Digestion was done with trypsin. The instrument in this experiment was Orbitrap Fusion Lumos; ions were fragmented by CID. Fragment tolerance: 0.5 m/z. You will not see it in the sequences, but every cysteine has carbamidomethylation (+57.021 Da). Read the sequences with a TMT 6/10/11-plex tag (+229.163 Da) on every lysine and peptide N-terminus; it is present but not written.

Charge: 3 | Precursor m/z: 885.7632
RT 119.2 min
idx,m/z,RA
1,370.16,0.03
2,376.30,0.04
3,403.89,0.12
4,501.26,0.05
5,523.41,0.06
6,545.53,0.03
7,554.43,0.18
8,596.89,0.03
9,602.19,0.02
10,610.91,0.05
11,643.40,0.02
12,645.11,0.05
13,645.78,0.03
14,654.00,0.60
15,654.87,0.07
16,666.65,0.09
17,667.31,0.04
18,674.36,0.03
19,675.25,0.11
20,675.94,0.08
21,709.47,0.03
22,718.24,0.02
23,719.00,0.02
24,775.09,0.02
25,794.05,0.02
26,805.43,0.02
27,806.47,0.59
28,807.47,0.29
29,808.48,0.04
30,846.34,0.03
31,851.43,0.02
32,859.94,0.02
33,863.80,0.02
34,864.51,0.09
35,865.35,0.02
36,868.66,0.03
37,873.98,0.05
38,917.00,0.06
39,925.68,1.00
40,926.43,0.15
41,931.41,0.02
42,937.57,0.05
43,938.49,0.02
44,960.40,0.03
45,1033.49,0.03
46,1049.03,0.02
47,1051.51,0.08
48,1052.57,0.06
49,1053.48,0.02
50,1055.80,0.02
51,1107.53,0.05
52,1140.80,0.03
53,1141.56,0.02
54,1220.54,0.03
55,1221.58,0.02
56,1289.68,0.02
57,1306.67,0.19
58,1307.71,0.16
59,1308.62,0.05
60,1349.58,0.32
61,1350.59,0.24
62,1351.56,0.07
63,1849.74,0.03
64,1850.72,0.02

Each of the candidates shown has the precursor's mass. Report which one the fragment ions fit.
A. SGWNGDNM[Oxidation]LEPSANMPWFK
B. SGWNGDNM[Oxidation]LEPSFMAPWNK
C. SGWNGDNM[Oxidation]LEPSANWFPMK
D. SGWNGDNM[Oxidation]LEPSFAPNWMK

Choice A (SGWNGDNM[Oxidation]LEPSANMPWFK).

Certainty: 0.99
Fragment annotation: 376.30: y1, 523.41: y2, 806.47: y4, 403.89: y4++, 937.57: y5, 1051.51: y6, 1306.67: y9, 654.00: y9++, 775.09: y11++, 674.36: b4, 846.34: b6, 960.40: b7, 1107.53: b8, 554.43: b8++, 1220.54: b9, 610.91: b9++, 1349.58: b10, 675.25: b10++, 859.94: b14++, 1849.74: b15, 925.68: b15++, 1033.49: y6-H2O, 1289.68: y9-NH3, 666.65: b10-H2O++ or b10-NH3++, 807.47: y4 M+1, 938.49: y5 M+1, 1052.57: y6 M+1, 1221.58: b9 M+1, 1307.71: y9 M+1, 1350.59: b10 M+1, 1850.72: b15 M+1